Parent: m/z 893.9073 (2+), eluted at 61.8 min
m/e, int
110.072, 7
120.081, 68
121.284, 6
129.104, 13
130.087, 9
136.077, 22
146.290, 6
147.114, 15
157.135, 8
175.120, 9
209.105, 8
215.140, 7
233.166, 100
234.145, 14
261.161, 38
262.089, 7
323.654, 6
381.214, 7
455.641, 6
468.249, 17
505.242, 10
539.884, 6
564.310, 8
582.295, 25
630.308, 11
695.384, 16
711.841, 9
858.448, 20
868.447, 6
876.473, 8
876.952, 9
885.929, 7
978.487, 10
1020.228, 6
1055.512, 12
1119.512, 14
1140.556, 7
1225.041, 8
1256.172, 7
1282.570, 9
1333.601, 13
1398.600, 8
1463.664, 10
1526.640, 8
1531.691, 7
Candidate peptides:
#1 FIEDYNM(+15.99)YLNSFSK - 99%
Modified residues: oxidation on M7
Precursor mass error: +4.5 ppm
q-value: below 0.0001
Observed mass: 1785.800 Da
Stretches of unproven order: F1-I2, E3-D4, N6-M7
Marked peaks: a2 (233.166), immonium F (120.081), b2 (261.161), y5 (582.295), immonium Y (136.077), y7 (858.448), y4 (468.249), y6 (695.384), y1 (147.114), y9 (1119.512), y2 (234.145), y1-18 (129.104), b4 (505.242), y10 (1282.570), y1-17 (130.087), y12 (1526.640), y3 (381.214), int(NM(+15.99)) (262.089)

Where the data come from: The sample derives from Saccharomyces cerevisiae. Sample conditions: material: mitochondria; genotype: wild type; method: Orbitrap Exploris 480, DDA positive mode. Proteolytic enzyme: trypsin. MS2 fragmentation method: HCD.